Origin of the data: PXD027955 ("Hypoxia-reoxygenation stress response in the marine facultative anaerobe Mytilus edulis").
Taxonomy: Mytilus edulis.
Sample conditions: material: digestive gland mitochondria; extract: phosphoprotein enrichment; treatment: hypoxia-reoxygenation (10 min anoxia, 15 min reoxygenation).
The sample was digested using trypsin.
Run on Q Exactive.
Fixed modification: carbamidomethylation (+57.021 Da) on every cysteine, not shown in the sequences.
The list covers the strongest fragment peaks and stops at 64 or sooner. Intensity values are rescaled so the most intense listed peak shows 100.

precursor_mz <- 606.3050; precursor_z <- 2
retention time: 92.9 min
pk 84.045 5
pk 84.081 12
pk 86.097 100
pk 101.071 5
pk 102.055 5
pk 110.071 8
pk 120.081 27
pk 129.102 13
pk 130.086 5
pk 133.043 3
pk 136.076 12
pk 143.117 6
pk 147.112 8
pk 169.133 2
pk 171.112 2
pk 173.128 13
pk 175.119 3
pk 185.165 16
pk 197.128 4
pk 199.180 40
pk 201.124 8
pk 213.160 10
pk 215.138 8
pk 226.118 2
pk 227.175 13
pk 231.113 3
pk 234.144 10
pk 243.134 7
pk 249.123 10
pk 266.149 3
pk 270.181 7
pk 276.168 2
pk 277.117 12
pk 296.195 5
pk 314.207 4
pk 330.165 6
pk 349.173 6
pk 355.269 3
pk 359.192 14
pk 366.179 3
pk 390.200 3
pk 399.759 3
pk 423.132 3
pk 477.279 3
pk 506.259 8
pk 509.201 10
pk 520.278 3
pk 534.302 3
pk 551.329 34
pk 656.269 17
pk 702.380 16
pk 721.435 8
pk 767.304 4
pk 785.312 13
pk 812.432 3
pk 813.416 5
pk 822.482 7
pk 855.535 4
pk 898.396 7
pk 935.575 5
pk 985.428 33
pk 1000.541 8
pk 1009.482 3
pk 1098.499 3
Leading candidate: LLSLEFCDSK, 0.99
Molecular formula: C53H86N12O18S
Monoisotopic mass: 1210.5904 Da
Cleavages seen: 8 of 9
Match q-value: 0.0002
Source protein: Small ribosomal subunit protein uS15m (MEDL_26192, A0A8S3S193)
Species: Mytilus edulis
Residues the ladder does not order: none
Assigned peaks:
pk 84.045 5 = imm. E-H2O
pk 84.081 12 = imm. K-NH3
pk 86.097 100 = imm. L/I
pk 101.071 5 = ?
pk 102.055 5 = imm. E
pk 110.071 8 = ?
pk 120.081 27 = imm. F
pk 129.102 13 = y1-H2O
pk 130.086 5 = y1-NH3
pk 133.043 3 = imm. C(cam)
pk 136.076 12 = ?
pk 143.117 6 = ?
pk 147.112 8 = y1
pk 169.133 2 = ?
pk 171.112 2 = ?
pk 173.128 13 = internal LS-CO
pk 175.119 3 = ?
pk 185.165 16 = ?
pk 197.128 4 = ?
pk 199.180 40 = a2
pk 201.124 8 = internal LS
pk 213.160 10 = ?
pk 215.138 8 = internal LE-CO
pk 226.118 2 = ?
pk 227.175 13 = b2
pk 231.113 3 = ?
pk 234.144 10 = y2
pk 243.134 7 = internal LE
pk 249.123 10 = internal EF-CO
pk 266.149 3 = ?
pk 270.181 7 = ?
pk 276.168 2 = ?
pk 277.117 12 = internal EF
pk 296.195 5 = b3-H2O
pk 314.207 4 = b3
pk 330.165 6 = internal SLE
pk 349.173 6 = y3
pk 355.269 3 = ?
pk 359.192 14 = ?
pk 366.179 3 = ?
pk 390.200 3 = internal LEF
pk 399.759 3 = ?
pk 423.132 3 = internal FCD
pk 477.279 3 = ?
pk 506.259 8 = ?
pk 509.201 10 = y4
pk 520.278 3 = ?
pk 534.302 3 = ?
pk 551.329 34 = ?
pk 656.269 17 = y5
pk 702.380 16 = ?
pk 721.435 8 = ?
pk 767.304 4 = y6-H2O
pk 785.312 13 = y6
pk 812.432 3 = ?
pk 813.416 5 = ?
pk 822.482 7 = ?
pk 855.535 4 = ?
pk 898.396 7 = y7
pk 935.575 5 = ?
pk 985.428 33 = y8
pk 1000.541 8 = ?
pk 1009.482 3 = ?
pk 1098.499 3 = ?